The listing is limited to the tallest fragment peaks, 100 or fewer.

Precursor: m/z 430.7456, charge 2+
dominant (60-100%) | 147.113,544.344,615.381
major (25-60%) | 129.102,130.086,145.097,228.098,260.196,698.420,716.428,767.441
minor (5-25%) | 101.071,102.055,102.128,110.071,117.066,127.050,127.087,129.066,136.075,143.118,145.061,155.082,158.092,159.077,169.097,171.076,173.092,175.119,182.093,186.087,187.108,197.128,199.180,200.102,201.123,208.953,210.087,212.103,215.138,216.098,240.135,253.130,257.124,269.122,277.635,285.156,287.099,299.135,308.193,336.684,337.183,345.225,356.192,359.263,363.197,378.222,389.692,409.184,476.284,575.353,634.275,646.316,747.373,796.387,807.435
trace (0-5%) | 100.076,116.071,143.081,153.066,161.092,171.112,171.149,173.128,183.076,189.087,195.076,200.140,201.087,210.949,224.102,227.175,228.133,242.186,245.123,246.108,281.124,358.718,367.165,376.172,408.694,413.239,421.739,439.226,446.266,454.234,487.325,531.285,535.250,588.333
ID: GSTAGQVLK (99%)
PTMs: none | Elemental formula: C36H65N11O13 | Theoretical neutral mass: 859.4763 Da | Precursor error: +0.4 ppm | Explained intensity: 60% | Species: Danio rerio | Measured neutral mass: 859.477 Da | Residues the ladder does not order: G1-S2
Peak labels: 101.071 Q immonium, 117.066 a_2, 127.050 b_2-H2O, 129.066 int AG, 129.102 y_1-H2O, 130.086 y_1-NH3, 145.061 b_2, 145.097 int TA-CO, 147.113 y_1, 155.082 int TA-H2O, 158.092 int GQ-CO, 161.092 int ST-CO, 171.076 int ST-H2O, 173.092 int TA, 186.087 int GQ, 189.087 int ST, 200.140 int QV-CO, 228.098 b_3-H2O, 228.133 int QV, 242.186 y_2-H2O, 246.108 b_3, 257.124 int AGQ, 260.196 y_2, 285.156 int GQV, 299.135 b_4-H2O, 308.193 y_6++, 356.192 int AGQV, 358.718 y_7++, 359.263 y_3, 421.739 prec-H2O++, 487.325 y_4, 544.344 y_5, 615.381 y_6, 698.420 y_7-H2O, 716.428 y_7

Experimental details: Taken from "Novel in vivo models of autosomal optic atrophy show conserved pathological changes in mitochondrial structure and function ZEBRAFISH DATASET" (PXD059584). The sample derives from Danio rerio. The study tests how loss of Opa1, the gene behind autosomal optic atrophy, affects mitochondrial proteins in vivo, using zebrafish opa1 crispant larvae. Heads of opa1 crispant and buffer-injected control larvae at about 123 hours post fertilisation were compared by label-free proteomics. The sample: material: larval heads. Proteins were proteolysed with trypsin. Instrument for these spectra: Q Exactive. Fragments with a clear isotope pattern were recalculated as singly charged ions.